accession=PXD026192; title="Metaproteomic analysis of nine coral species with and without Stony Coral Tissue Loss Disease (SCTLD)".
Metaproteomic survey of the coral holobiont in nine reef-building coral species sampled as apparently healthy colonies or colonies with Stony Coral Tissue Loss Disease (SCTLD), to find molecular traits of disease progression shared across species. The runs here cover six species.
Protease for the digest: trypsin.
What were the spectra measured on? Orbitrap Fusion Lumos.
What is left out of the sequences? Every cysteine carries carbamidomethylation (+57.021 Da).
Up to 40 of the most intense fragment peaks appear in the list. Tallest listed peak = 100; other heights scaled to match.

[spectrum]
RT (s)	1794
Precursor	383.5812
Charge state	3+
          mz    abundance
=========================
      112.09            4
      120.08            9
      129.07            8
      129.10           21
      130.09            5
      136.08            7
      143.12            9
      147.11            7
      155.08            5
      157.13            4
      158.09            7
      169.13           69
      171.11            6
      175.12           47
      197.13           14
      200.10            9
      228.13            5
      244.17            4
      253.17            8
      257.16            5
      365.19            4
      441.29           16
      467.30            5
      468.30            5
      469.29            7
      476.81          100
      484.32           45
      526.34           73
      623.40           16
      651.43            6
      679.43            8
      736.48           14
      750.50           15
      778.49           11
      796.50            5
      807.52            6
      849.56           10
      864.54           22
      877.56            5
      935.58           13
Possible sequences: {"PVAGALRPIVR": "99%"}
Theoretical neutral mass: 1147.7190 Da
Precursor mass error: +2.4 ppm
Intensity explained: 78%
Neutral mass: 1147.722 Da
Residues the ladder does not order: G4-R7, P8-V10
Interpreted peaks: 476.81 (y(9)++), 526.34 (y(10)++), 169.13 (a(2)), 175.12 (y(1)), 484.32 (y(4)), 864.54 (y(8)-NH3), 441.29 (y(8)++), 623.40 (y(5)-NH3), 736.48 (y(6)-NH3), 197.13 (b(2)), 935.58 (y(9)-NH3), 143.12 (internal-VA-CO), 200.10 (internal-AGA), 129.07 (internal-AG), 158.09 (y(1)-NH3), 171.11 (internal-VA), 807.52 (y(7)-NH3), 468.30 (y(9)-NH3++), 467.30 (y(4)-NH3), 257.16 (y(2)-NH3), 228.13 (internal-VAG), 112.09 (Imm-R-NH3)